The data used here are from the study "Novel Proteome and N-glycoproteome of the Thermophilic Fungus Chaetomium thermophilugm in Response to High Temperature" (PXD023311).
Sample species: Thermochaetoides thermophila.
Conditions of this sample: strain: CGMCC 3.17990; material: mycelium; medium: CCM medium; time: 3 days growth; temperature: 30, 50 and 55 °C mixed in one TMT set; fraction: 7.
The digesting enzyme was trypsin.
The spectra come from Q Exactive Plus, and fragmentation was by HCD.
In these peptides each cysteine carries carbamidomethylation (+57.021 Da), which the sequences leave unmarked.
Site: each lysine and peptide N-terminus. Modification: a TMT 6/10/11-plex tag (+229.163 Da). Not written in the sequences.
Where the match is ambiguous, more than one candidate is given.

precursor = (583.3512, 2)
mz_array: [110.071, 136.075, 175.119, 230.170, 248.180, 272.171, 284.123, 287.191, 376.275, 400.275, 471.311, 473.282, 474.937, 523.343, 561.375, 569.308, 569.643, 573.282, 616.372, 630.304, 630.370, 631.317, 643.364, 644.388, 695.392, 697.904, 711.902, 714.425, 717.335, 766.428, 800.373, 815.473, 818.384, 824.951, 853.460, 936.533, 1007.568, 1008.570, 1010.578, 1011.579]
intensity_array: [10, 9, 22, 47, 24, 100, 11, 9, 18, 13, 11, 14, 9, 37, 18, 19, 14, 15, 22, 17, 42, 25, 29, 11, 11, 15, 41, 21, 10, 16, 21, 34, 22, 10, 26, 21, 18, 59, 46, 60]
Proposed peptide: GLAGDFK
Probability: 0.90
Competing matches: -
Elemental formula: C48[13C]8H90N10[15N]2O14
Calculated mass: 1164.6909 Da
Precursor mass error: -2.6 ppm
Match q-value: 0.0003
Protein: Putative phosphatidylinositol 4,5-bisphosphate protein (CTHT_0048290, G0SAZ0)
Organism: Chaetomium thermophilum
Assignments:
230.170  whole tag
287.191  b1
376.275  y1
400.275  b2
471.311  b3
523.343  y2
643.364  b5
695.392  y4
766.428  y5